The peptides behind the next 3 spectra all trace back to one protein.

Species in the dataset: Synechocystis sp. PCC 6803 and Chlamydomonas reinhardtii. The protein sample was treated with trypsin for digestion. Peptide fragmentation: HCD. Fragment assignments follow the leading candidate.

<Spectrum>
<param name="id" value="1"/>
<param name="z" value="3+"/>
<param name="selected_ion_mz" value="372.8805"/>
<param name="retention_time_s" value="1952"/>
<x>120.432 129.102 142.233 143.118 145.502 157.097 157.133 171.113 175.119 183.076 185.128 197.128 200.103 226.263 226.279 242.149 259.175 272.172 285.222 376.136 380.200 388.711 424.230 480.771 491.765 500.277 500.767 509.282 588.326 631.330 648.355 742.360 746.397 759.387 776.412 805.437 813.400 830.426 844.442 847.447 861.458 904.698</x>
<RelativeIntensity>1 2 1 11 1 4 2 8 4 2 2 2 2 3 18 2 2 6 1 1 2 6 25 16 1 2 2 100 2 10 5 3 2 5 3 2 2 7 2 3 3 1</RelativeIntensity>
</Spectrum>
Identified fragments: {"175.12": "y1 +R", "272.17": "y2 +P", "648.36": "y5 +GYR", "776.41": "y6 +Q", "388.71": "y6(2+)", "847.45": "y7 +A", "424.23": "y7(2+)", "480.77": "y8(2+) +L", "509.28": "y9(2+) +G", "157.10": "b2 +VG", "631.33": "y5-17", "759.39": "y6-17", "380.20": "y6-17(2+)", "830.43": "y7-17", "500.77": "y9-17(2+)", "129.10": "a2", "143.12": "internal GL-28", "157.13": "internal LA-28", "171.11": "internal GL", "185.13": "internal LA", "200.10": "internal AQ", "242.15": "internal GLA"}
Assignment: VGLAQGYRPR
Reliability: very strong, 99%

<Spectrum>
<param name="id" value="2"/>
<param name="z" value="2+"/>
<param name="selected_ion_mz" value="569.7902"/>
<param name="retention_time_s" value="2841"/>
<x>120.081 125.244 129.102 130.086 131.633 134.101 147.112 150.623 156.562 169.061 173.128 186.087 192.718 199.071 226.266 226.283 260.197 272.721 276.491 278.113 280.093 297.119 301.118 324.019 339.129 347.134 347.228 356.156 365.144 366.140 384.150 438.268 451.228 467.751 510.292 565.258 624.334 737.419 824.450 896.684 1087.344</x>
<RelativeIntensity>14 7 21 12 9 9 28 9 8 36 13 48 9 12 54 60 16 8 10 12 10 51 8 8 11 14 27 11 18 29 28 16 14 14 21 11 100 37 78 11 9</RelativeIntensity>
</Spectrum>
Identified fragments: {"147.11": "y1 +K", "260.20": "y2 +L", "347.23": "y3 +S", "510.29": "y4 +Y", "624.33": "y5 +N", "737.42": "y6 +I", "824.45": "y7 +S", "129.10": "y1-18", "130.09": "y1-17", "467.75": "y8-18(2+)", "169.06": "b2-18", "297.12": "b3-18", "384.15": "b4-18", "186.09": "internal GQ", "278.11": "internal NY", "347.13": "internal NYS-18", "365.14": "internal NYS"}
Assignment: EGQSINYSLK
Reliability: very strong, 99%

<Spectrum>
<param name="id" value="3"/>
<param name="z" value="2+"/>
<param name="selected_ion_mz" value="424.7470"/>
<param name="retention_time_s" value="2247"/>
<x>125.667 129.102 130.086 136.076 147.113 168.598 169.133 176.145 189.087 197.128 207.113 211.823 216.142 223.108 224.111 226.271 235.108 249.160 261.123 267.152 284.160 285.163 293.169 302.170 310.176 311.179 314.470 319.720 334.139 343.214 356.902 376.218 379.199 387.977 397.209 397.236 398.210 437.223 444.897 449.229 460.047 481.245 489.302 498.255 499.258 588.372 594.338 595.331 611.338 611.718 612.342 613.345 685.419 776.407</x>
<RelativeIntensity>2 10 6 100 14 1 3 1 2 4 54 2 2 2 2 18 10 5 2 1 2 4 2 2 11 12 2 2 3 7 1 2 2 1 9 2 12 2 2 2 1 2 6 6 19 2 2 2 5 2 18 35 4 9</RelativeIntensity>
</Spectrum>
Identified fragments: {"147.11": "y1 +K", "376.22": "y3 +TQ", "489.30": "y4 +I", "588.37": "y5 +V", "685.42": "y6 +P", "343.21": "y6(2+)", "261.12": "b2 +YP", "129.10": "y1-18", "130.09": "y1-17", "136.08": "immonium Y"}
Assignment: YPVITQK
Reliability: strong, 95%

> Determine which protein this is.
Large ribosomal subunit protein uL23c (rpl23, Q8HTL3, Chlamydomonas reinhardtii).

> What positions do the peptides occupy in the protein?
YPVITQK (7-13), VGLAQGYRPR (64-73), EGQSINYSLK (83-92).

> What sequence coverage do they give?
A total of 27 of 95 residues (28%).